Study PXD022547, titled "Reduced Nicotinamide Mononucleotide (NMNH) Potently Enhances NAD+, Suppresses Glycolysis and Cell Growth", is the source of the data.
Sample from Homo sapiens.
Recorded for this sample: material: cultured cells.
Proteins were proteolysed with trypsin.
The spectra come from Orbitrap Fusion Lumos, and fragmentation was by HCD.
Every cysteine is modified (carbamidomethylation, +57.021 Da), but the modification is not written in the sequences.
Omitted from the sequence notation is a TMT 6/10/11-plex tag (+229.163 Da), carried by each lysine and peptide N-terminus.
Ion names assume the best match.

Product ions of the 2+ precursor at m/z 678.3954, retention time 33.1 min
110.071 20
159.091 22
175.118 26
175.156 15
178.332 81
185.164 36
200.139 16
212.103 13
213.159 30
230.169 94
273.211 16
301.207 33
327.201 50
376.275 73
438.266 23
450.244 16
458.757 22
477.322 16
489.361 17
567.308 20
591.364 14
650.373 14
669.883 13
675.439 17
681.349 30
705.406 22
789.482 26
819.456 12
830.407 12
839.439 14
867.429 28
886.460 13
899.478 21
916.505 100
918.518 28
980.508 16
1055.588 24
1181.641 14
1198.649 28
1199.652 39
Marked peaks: 376.275: y1, 489.361: y2, 675.439: y3, 789.482: y4, 918.518: y5, 1055.588: y6, 301.207: b1, 438.266: b2, 567.308: b3, 681.349: b4, 867.429: b5, 980.508: b6, 273.211: a1, 839.439: a5, 669.883: precursor-NH3++, 110.071: Imm-H, 159.091: Imm-W, 230.169: intact tag
Peptide call: AHENWLK - firm, 99%
Elemental formula: C57[13C]8H100N14[15N]2O15; Calculated mass: 1354.7763 Da; Mass error: -0.0 ppm; Backbone bonds with an ion: 6 of 6; Protein match: Transport and Golgi organization protein 1 homolog (MIA3, Q5JRA6); Location: 1598-1604